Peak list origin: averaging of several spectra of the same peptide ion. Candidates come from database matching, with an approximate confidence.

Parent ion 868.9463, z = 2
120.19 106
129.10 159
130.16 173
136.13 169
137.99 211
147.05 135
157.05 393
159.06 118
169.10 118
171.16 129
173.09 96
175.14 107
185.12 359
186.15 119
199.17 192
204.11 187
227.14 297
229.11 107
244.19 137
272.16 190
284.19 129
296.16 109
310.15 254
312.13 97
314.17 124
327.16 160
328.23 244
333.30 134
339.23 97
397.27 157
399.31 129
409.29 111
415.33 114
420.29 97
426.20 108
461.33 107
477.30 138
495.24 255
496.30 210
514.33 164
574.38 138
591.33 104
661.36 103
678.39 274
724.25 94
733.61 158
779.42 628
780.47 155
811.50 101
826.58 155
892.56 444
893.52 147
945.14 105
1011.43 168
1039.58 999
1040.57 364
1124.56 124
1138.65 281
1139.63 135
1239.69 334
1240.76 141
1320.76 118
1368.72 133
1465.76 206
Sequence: AISPETVFITSNGSWK (very strong)
Theoretical neutral mass: 1735.8781 Da; Residues the ladder does not order: A1-I2
What each peak is: 120.19 [F immonium]; 129.10 [y1-H2O]; 130.16 [y1-NH3]; 147.05 [y1]; 157.05 [a2]; 159.06 [W immonium]; 185.12 [b2]; 244.19 [a3]; 272.16 [b3]; 333.30 [y2]; 420.29 [y3]; 477.30 [y4]; 591.33 [y5]; 661.36 [y6-NH3]; 678.39 [y6]; 733.61 [y13 2+]; 779.42 [y7]; 780.47 [y7 isotope]; 892.56 [y8]; 893.52 [y8 isotope]; 1039.58 [y9]; 1040.57 [y9 isotope]; 1138.65 [y10]; 1139.63 [y10 isotope]; 1239.69 [y11]; 1240.76 [y11 isotope]; 1368.72 [y12]; 1465.76 [y13]

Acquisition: The sample was prepared from Zea mays. How were the ions fragmented? By HCD. Low-resolution MS/MS; allow 0.5 m/z on fragment masses.